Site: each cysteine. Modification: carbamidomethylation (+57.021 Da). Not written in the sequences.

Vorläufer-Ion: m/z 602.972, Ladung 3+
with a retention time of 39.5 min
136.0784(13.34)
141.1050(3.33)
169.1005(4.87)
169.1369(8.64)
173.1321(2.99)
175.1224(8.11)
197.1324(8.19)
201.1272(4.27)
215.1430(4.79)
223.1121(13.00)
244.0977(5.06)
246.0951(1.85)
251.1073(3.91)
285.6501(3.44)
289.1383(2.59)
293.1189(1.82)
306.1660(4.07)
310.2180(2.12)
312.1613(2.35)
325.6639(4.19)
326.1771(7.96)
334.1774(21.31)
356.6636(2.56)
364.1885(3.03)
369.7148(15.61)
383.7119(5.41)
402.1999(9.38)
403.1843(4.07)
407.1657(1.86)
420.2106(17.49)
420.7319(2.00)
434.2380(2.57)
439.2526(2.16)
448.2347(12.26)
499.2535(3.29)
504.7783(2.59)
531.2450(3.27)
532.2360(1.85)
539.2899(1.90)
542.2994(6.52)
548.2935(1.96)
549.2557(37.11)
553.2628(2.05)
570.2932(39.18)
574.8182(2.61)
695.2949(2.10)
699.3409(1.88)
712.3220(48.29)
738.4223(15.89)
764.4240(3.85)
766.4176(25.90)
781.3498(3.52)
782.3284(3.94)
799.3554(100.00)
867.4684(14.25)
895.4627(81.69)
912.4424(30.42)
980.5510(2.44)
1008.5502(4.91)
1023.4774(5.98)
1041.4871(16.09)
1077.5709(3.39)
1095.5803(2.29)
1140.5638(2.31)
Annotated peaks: y1 +R = 175.1224, y2 +M = 306.1660, y3 +N = 420.2106, b2 +MN = 246.0951, b3 +R = 402.1999, b4 +P = 499.2535, b5 +A = 570.2932, b5 2+ = 285.6501, b6 2+ +P = 334.1774, b7 +V = 766.4176, b7 2+ = 383.7119, b8 +E = 895.4627, b8 2+ = 448.2347, b10 +VT = 1095.5803, b10 2+ = 548.2935, y2-NH3 = 289.1383, y3-NH3 = 403.1843, b5-NH3 = 553.2628, b6-NH3 2+ = 325.6639, b10-H2O = 1077.5709, b10-H2O 2+ = 539.2899, a5 = 542.2994, a7 = 738.4223, a8 = 867.4684, int PVE = 326.1771, int NRPA = 439.2526, imm. Y = 136.0784
Candidates:
- MNRPAPVEVTYKNMR via the M+1 peak | 90%
Mods: none | Chemical formula: C77H128N24O22S2 | Cleavages seen: 11 of 14 | Species: Homo sapiens | Neutral mass: 1805.894 Da (M+1 peak)

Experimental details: This sample is of Homo sapiens origin. Peptides were generated by digestion with trypsin. Fragmentation was done with HCD.